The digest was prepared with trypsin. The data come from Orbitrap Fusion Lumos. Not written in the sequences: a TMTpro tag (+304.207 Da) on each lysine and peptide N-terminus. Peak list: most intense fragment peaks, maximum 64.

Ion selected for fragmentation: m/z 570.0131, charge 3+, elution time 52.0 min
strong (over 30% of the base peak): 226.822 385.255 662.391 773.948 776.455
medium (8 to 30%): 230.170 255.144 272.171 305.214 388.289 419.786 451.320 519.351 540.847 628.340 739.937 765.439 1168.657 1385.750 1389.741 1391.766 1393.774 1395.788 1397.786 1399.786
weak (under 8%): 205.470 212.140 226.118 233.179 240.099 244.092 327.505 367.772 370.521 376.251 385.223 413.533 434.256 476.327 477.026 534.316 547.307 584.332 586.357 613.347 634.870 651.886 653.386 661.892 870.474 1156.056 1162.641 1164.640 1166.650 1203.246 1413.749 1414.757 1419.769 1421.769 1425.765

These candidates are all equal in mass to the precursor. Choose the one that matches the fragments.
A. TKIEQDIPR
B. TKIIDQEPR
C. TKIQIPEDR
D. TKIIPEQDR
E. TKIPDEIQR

TKIEQDIPR, choice A.

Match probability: 99%
Fragment assignments: y2 (272.171), y3 (385.255), y5 (628.340), y7 (870.474), y8²⁺ (651.886), b2²⁺ (419.786), b3²⁺ (476.327), b4²⁺ (540.847), b6²⁺ (662.391), y2-NH3 (255.144), b6-H2O²⁺ (653.386), intact tag (305.214)